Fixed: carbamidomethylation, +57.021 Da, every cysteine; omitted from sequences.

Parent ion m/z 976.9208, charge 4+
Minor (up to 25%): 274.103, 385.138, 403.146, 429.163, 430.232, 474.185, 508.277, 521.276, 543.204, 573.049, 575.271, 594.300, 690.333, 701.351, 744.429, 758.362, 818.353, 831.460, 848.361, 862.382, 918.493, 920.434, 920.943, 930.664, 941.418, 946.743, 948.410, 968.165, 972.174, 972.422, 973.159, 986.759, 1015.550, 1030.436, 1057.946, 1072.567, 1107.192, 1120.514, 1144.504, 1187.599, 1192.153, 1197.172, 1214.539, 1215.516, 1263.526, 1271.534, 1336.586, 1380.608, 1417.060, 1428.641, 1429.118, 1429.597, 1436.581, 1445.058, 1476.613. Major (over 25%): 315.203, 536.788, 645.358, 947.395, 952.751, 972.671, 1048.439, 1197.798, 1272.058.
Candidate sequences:
  DASEASKEETPSENGMNN(deam)GDHEVASEDGPSSVSKDPAK with an M+1 precursor	60%
  DASEASKEETPSENGMN(deam)NGDHEVASEDGPSSVSKDPAK with an M+1 precursor	15%
  DASEASKEETPSEN(deam)GMNN(deam)GDHEVASEDGPSSVSKDPAK	10%
Observed mass: 3903.654 Da (M+1 peak)
Peaks accounted for for the leading candidate:
m/z 274.103: b3
m/z 315.203: y3
m/z 385.138: b4-H2O
m/z 403.146: b4
m/z 430.232: y4
m/z 474.185: b5
m/z 508.277: y10^2
m/z 536.788: y11^2
m/z 543.204: b6-H2O
m/z 594.300: y12^2
m/z 645.358: y6
m/z 744.429: y7
m/z 818.353: b8
m/z 831.460: y8
m/z 848.361: y25^3
m/z 918.493: y9
m/z 920.434: y18^2
m/z 920.943: y18^2 iso1
m/z 947.395: b9
m/z 952.751: y28^3
m/z 972.174: precursor-H2O^4
m/z 972.422: precursor-NH3^4
m/z 972.671: precursor-NH3^4 iso1
m/z 1015.550: y10
m/z 1030.436: b10-H2O
m/z 1048.439: b10
m/z 1072.567: y11
m/z 1187.599: y12
m/z 1197.172: b35^3
m/z 1214.539: b12-H2O
m/z 1215.516: b12-NH3
m/z 1272.058: y25^2
m/z 1336.586: y26^2
m/z 1428.641: y28^2
m/z 1445.058: b28^2

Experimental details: The digesting enzyme was trypsin. Instrument used: Q Exactive.